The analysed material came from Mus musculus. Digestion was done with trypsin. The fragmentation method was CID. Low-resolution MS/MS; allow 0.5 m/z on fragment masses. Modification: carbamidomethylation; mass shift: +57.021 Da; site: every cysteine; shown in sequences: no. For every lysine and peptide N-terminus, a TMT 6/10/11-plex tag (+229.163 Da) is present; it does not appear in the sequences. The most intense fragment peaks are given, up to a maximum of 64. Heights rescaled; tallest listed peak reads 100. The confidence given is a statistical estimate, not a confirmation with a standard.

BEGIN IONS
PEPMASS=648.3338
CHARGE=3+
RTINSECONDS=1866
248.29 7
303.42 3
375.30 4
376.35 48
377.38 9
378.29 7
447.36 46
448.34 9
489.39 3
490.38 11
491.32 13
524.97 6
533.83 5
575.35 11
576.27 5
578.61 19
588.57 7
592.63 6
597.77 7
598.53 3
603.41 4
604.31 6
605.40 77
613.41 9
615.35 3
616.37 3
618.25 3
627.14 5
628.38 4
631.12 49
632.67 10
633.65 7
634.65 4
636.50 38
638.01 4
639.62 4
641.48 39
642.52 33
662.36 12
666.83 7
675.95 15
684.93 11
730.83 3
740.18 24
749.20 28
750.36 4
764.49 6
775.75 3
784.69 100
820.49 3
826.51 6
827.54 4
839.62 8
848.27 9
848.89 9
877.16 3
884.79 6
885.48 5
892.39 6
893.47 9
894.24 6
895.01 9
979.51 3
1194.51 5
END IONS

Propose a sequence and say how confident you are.
ENYQQSSQSSQAK
Confidence in the match: 99%

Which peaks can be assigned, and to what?
375.30 y5 2+
376.35 y1
377.38 y1 13C
447.36 y2
448.34 y2 13C
490.38 b6 2+
533.83 b7 2+
575.35 y3
576.27 y3 13C
597.77 b8 2+
618.25 b3-H2O
636.50 b3
641.48 b9 2+
662.36 y4
675.95 b10-H2O 2+
684.93 b10 2+
740.18 b11-H2O 2+
749.20 b11 2+ or y5
764.49 b4
784.69 b12 2+
892.39 b5
979.51 b6
1194.51 b8